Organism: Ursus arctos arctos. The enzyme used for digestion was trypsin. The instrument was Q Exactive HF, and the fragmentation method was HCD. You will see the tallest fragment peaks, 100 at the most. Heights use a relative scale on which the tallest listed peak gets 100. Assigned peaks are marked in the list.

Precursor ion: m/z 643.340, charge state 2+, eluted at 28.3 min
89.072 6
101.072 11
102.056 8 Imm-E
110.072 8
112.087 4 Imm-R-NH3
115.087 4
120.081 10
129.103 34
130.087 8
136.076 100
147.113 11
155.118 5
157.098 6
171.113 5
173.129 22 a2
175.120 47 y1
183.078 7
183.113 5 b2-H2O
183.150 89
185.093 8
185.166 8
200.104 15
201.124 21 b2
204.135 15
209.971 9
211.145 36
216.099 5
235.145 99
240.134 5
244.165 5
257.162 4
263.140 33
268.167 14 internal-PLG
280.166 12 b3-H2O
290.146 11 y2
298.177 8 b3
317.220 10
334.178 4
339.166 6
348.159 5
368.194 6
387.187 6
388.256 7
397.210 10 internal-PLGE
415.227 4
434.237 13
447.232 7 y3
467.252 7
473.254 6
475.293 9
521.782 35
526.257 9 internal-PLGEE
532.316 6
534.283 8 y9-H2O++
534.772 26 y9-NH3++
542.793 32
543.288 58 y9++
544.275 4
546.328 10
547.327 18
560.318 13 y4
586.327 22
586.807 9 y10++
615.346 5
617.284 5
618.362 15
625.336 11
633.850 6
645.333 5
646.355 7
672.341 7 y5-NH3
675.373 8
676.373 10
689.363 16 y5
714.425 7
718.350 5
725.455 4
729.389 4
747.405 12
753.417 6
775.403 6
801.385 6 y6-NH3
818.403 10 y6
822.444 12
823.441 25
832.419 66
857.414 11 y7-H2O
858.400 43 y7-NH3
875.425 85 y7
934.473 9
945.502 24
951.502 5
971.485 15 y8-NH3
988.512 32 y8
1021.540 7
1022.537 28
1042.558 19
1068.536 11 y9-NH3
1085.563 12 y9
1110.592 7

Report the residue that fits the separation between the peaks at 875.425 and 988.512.
That is a gap of 113.087, so it matches leucine or isoleucine (L/I) (residue mass 113.084).

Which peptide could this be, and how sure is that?
LSPLGEELR(+0.98)DR (confidence 0.90)

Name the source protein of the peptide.
Apolipoprotein A-I (APOA1, A0A452S0P0, Ursus americanus), residues 164 to 174.